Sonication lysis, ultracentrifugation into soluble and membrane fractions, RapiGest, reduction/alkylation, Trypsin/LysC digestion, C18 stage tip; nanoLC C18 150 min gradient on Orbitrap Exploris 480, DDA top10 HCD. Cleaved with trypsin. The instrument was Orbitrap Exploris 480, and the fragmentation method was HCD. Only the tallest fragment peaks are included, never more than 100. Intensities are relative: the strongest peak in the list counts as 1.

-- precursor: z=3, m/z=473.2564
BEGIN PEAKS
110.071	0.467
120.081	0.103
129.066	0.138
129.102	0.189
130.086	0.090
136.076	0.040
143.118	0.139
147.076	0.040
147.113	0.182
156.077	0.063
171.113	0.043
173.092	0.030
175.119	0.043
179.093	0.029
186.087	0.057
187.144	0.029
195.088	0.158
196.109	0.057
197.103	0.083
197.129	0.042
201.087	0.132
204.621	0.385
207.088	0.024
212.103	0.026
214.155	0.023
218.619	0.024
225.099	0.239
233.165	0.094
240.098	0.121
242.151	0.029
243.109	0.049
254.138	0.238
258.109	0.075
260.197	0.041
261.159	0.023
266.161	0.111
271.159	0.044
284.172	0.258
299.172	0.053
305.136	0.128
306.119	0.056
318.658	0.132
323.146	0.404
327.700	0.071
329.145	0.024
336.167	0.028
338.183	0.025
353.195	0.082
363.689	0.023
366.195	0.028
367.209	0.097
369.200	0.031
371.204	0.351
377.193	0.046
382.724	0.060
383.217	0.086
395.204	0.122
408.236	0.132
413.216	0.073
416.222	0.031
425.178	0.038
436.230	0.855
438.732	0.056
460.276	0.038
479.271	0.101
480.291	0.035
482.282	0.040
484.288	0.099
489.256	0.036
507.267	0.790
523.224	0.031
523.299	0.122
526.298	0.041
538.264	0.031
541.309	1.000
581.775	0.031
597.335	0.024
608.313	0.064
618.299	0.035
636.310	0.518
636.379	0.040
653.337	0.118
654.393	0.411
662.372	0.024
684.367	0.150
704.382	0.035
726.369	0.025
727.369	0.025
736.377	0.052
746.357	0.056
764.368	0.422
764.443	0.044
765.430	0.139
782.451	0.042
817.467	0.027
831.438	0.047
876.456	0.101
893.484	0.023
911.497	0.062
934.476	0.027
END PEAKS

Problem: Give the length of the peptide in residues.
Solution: The peptide has 13 residues.

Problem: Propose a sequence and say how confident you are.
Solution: HGQIAEQLGISHK
Reliability: 99%

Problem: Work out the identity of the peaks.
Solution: 147.113 (y1) | 284.172 (y2) | 371.204 (y3) | 484.288 (y4) | 541.309 (y5) | 271.159 (y5++) | 654.393 (y6) | 327.700 (y6++) | 782.451 (y7) | 911.497 (y8) | 195.088 (b2) | 323.146 (b3) | 436.230 (b4) | 218.619 (b4++) | 507.267 (b5) | 254.138 (b5++) | 636.310 (b6) | 318.658 (b6++) | 764.368 (b7) | 934.476 (b9) | 129.102 (y1-H2O) | 130.086 (y1-NH3) | 266.161 (y2-H2O) | 353.195 (y3-H2O) | 523.299 (y5-H2O) | 636.379 (y6-H2O) | 764.443 (y7-H2O) | 765.430 (y7-NH3) | 382.724 (y7-H2O++) | 383.217 (y7-NH3++) | 893.484 (y8-H2O) | 305.136 (b3-H2O) | 306.119 (b3-NH3) | 489.256 (b5-H2O) | 618.299 (b6-H2O) | 746.357 (b7-H2O) | 408.236 (a4) | 479.271 (a5) | 608.313 (a6) | 736.377 (a7) | 173.092 (int(AE-CO)) | 186.087 (int(GQ)) | 197.103 (int(SH-CO)) | 201.087 (int(AE)) | 207.088 (int(SH-H2O)) | 214.155 (int(QI-CO)) | 225.099 (int(SH)) | 240.098 (int(EQ-H2O)) | 242.151 (int(QI)) | 258.109 (int(EQ)) | 329.145 (int(AEQ)) | 338.183 (int(ISH)) | 395.204 (int(GISH)) | 110.071 (imm(H))
Apparently also in the isolation window: GLQEM(+15.99)NPM(+15.99)LGHR, 3+, precursor 472.22. Ions: 171.113 (b2) | 175.119 (y1) | 299.172 (b3) | 369.200 (y3) | 482.282 (y4) | 726.369 (y6)